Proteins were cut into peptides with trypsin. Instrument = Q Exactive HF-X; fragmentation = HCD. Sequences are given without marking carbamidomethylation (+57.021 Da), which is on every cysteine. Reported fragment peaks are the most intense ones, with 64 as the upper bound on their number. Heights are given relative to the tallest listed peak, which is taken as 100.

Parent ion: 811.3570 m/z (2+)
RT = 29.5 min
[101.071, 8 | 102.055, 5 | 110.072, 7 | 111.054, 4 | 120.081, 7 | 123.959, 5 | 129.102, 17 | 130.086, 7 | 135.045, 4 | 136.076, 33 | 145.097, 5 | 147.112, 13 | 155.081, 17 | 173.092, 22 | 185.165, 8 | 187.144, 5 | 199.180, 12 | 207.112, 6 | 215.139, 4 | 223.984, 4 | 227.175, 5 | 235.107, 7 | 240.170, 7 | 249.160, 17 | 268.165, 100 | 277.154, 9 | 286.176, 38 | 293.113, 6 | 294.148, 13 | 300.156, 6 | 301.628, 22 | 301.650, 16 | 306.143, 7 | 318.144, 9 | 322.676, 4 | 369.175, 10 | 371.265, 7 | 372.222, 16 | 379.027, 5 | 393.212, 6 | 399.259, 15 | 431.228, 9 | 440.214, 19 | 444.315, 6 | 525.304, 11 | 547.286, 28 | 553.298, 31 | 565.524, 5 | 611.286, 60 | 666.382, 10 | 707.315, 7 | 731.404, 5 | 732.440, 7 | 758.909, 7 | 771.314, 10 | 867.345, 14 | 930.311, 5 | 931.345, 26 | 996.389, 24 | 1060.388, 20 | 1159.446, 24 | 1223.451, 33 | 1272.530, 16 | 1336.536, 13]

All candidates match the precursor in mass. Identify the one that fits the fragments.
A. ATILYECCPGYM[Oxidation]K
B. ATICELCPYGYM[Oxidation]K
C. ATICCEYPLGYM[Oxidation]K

A
b and y ions matched in the spectrum: 11 for A, 5 for B and 5 for C.

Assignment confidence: 99%
Peaks accounted for: 268.165 b3-H2O | 611.286 y5 | 286.176 b3 | 1223.451 y9 | 136.076 immonium Y | 547.286 y5-CH4SO | 931.345 y7 | 1159.446 y9-CH4SO | 996.389 y8-CH4SO | 173.092 b2 | 1060.388 y8 | 249.160 LY-CO internal | 155.081 b2-H2O | 129.102 y1-H2O | 1272.530 y10-CH4SO | 399.259 b4 | 867.345 y7-CH4SO | 294.148 y2 | 1336.536 y10 | 147.112 y1 | 199.180 IL-CO internal | 771.314 y6 | 277.154 LY internal | 318.144 PGY internal | 707.315 y6-CH4SO | 371.265 a4 | 130.086 y1-NH3 | 393.212 y3-CH4SO | 293.113 YE internal | 145.097 a2 | 227.175 IL internal | 187.144 TI-CO internal | 102.055 immonium E | 215.139 TI internal